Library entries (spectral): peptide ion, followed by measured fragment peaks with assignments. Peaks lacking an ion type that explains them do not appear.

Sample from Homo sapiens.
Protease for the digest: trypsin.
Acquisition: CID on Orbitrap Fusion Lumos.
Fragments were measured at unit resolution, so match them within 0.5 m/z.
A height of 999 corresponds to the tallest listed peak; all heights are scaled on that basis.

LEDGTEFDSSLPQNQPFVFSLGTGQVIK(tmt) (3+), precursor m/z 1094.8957
1045.33 (I=999) = y17++
1194.59 (I=264) = b11
1398.00 (I=174) = b26++
1176.56 (I=141) = b21++ or b11-H2O
811.55 (I=107) = y13++
931.67 (I=107) = y7
1195.52 (I=93) = b11 13C
716.39 (I=89) = y4
588.42 (I=70) = y3
489.39 (I=69) = y2
773.50 (I=53) = y5
1661.83 (I=39) = b15
1284.42 (I=39) = b24++
1384.40 (I=38) = y23++
376.22 (I=37) = y1
874.56 (I=36) = y6
1076.74 (I=36) = b19++
1348.37 (I=35) = b25++
1278.80 (I=35) = y10
1081.37 (I=34) = b10
1131.66 (I=31) = y9
907.32 (I=30) = b8
Est. probability: 99%

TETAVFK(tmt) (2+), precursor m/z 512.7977
523.33 (I=999) = y2
503.83 (I=628) = p-H2O++
502.24 (I=427) = b5
376.32 (I=357) = y1
484.24 (I=220) = b5-H2O
622.38 (I=205) = y3
524.33 (I=133) = y2 13C
649.32 (I=125) = b6
794.50 (I=122) = y5
403.27 (I=114) = b4
397.89 (I=110) = y5++
385.15 (I=83) = b4-H2O
631.33 (I=62) = b6-H2O
231.06 (I=59) = b2
474.27 (I=58) = a5
623.35 (I=56) = y3 13C
693.42 (I=50) = y4
332.12 (I=44) = b3
377.36 (I=42) = y1 13C
650.36 (I=39) = b6 13C
485.29 (I=32) = b5-H2O 13C
375.21 (I=29) = a4
632.18 (I=28) = b6-H2O 13C
203.12 (I=26) = a2
Est. probability: 99%

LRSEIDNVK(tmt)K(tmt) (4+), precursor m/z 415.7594
367.44 (I=999) = y2++
464.42 (I=289) = b8++ or y8+++
376.30 (I=177) = y1
473.81 (I=158) = y4++
357.75 (I=97) = b6++
429.08 (I=97) = b9+++
531.58 (I=85) = y5++
486.25 (I=43) = b4
828.42 (I=38) = b7
599.34 (I=37) = b5
377.34 (I=30) = y1 13C
300.33 (I=30) = b5++
714.33 (I=24) = b6
829.39 (I=15) = b7 13C
600.34 (I=14) = b5 13C
487.21 (I=12) = b4 13C
715.34 (I=11) = b6 13C
Est. probability: 98%

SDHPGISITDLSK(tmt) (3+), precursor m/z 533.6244
569.07 (I=999) = b11++
463.30 (I=901) = y2
559.91 (I=714) = b11-H2O++
376.26 (I=518) = y1
612.68 (I=516) = b12++
527.88 (I=413) = p-H2O+++
464.27 (I=278) = y2 13C
512.53 (I=275) = b10++
603.54 (I=189) = b12-H2O++
377.26 (I=116) = y1 13C
454.87 (I=92) = b9++
576.38 (I=92) = y3
807.41 (I=83) = b8
691.41 (I=52) = y4
1023.51 (I=51) = b10
808.36 (I=42) = b8 13C
577.35 (I=34) = y3 13C
908.38 (I=26) = b9
692.42 (I=24) = y4 13C
607.28 (I=24) = b6
Est. probability: 99%

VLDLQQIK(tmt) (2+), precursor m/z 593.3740
376.26 (I=999) = y1
489.39 (I=445) = y2
617.41 (I=411) = y3
810.44 (I=401) = b7
745.48 (I=276) = y4
584.60 (I=250) = p-H2O++
569.33 (I=215) = b5
697.37 (I=209) = b6
328.20 (I=144) = b3
377.20 (I=118) = y1 13C
811.45 (I=108) = b7 13C
441.26 (I=93) = b4
487.29 (I=93) = y6++
973.54 (I=88) = y6
618.38 (I=75) = y3 13C
793.40 (I=67) = b7-NH3
490.32 (I=61) = y2 13C
680.31 (I=60) = b6-NH3
858.55 (I=56) = y5
792.41 (I=55) = b7-H2O
413.24 (I=54) = a4
746.44 (I=54) = y4 13C
570.33 (I=52) = b5 13C
552.28 (I=42) = b5-NH3
551.32 (I=41) = b5-H2O
429.81 (I=41) = y5++
698.36 (I=39) = b6 13C
600.41 (I=38) = y3-NH3
359.25 (I=33) = y1-NH3
679.34 (I=32) = b6-H2O
974.53 (I=30) = y6 13C
728.49 (I=28) = y4-NH3
Est. probability: 99%

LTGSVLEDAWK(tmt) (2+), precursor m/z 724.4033
376.24 (I=999) = y1
562.36 (I=975) = y2
990.55 (I=787) = y6
877.47 (I=618) = y5
748.34 (I=587) = y4
633.36 (I=431) = y3
715.50 (I=319) = p-H2O++
886.35 (I=299) = b9
1072.52 (I=286) = b10
991.64 (I=260) = y6 13C
868.43 (I=250) = b9-H2O
682.42 (I=198) = b7-H2O
815.37 (I=164) = b8
617.36 (I=158) = y9++
553.34 (I=147) = b6-H2O
1054.49 (I=144) = b10-H2O
440.30 (I=128) = b5-H2O
563.29 (I=125) = y2 13C
700.41 (I=120) = b7
749.26 (I=118) = y4 13C
571.27 (I=116) = b6
1073.58 (I=115) = b10 13C
878.36 (I=111) = y5 13C
1089.63 (I=110) = y7
458.19 (I=87) = b5
668.06 (I=86) = y10++
634.29 (I=75) = y3 13C
377.17 (I=67) = y1 13C
858.43 (I=57) = a9
Est. probability: 99%